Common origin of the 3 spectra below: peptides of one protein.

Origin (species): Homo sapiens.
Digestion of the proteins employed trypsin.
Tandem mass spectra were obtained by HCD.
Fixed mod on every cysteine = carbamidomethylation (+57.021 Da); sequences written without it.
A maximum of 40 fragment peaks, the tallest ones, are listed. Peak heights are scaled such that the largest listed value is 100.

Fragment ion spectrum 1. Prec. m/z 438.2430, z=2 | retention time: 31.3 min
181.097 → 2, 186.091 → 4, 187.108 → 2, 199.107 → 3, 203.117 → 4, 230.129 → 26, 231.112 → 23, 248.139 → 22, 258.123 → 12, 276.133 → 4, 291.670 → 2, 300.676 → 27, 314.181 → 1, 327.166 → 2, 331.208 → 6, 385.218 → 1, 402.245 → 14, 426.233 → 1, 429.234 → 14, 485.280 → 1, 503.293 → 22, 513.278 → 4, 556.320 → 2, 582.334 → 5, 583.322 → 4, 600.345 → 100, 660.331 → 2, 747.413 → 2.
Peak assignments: [(181.097, "internal PT-H2O"), (199.107, "internal PT"), (248.139, "a2"), (258.123, "b2-H2O"), (276.133, "b2"), (291.670, "y6-H2O 2+"), (300.676, "y6 2+"), (314.181, "y3-NH3"), (327.166, "internal PTAG"), (331.208, "y3"), (385.218, "y4-NH3"), (402.245, "y4"), (426.233, "internal PTAGV"), (429.234, "precursor-H2O 2+"), (485.280, "y5-H2O"), (503.293, "y5"), (582.334, "y6-H2O"), (583.322, "y6-NH3"), (600.345, "y6"), (747.413, "y7")]
Best hit: QFPTAGVR (0.99)

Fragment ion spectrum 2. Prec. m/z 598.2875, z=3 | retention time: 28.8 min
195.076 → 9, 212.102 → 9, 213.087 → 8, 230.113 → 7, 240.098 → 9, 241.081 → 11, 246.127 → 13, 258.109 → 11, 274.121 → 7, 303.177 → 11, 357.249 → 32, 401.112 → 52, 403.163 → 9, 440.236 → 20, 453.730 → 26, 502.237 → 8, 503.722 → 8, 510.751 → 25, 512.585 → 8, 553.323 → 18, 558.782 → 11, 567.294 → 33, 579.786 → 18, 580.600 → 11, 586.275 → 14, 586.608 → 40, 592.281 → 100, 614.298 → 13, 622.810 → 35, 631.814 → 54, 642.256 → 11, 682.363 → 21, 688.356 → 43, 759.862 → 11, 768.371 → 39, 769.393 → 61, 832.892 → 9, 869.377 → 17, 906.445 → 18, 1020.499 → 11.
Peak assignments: [(230.113, "a2"), (240.098, "b2-H2O"), (241.081, "b2-NH3"), (246.127, "internal CL-CO"), (258.109, "b2"), (274.121, "internal CL"), (303.177, "y2"), (401.112, "b3-NH3"), (403.163, "internal ECL"), (440.236, "y3"), (453.730, "y7 2+"), (502.237, "y8-NH3 2+"), (503.722, "b8-H2O 2+"), (510.751, "y8 2+"), (512.585, "y12 3+"), (553.323, "y4"), (558.782, "y9-NH3 2+"), (567.294, "y9 2+"), (592.281, "precursor-H2O 3+"), (622.810, "y10-H2O 2+"), (631.814, "y10 2+"), (642.256, "b5-H2O"), (682.363, "y5"), (688.356, "y11 2+"), (759.862, "y12-NH3 2+"), (768.371, "y12 2+"), (769.393, "y6"), (832.892, "y13 2+"), (869.377, "b7-H2O"), (906.445, "y7"), (1020.499, "y8")]
Best hit: QECLELNHSELHQR (0.99)

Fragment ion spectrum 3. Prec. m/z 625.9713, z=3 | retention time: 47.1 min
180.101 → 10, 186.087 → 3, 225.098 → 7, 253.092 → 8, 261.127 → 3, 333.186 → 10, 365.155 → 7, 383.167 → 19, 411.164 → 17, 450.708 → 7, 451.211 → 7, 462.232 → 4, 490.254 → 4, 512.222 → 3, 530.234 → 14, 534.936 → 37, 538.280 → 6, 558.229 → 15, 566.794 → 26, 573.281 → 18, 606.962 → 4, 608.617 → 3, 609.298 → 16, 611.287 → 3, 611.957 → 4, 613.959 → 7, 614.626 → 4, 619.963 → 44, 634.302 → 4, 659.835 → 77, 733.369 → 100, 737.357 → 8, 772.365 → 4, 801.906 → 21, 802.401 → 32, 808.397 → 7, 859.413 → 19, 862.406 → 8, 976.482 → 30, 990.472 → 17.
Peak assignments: [(225.098, "internal DH-CO"), (253.092, "internal DH"), (333.186, "y3"), (383.167, "a4"), (411.164, "b4"), (450.708, "b7 2+"), (451.211, "b7 2+ M+1"), (462.232, "y4"), (490.254, "internal FWR"), (530.234, "a5"), (534.936, "y13 3+"), (558.229, "b5"), (566.794, "y10 2+"), (573.281, "y14 3+"), (606.962, "y15 3+"), (609.298, "y5"), (619.963, "precursor-H2O 3+"), (634.302, "b11 2+"), (659.835, "y11 2+"), (733.369, "y12 2+"), (737.357, "y6"), (772.365, "b13 2+"), (801.906, "y13 2+"), (802.401, "y13 2+ M+1"), (808.397, "y7"), (859.413, "y14 2+"), (862.406, "y8-NH3"), (976.482, "y9")]
Best hit: GTDHFWRPAAQFESAR (0.99)

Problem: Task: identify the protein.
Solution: Calsyntenin-2 (CLSTN2, Q9H4D0).

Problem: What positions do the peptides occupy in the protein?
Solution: QFPTAGVR (592-599), GTDHFWRPAAQFESAR (639-654), QECLELNHSELHQR (710-723).

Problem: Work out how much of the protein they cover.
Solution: 38 of the 955 residues, or 4%.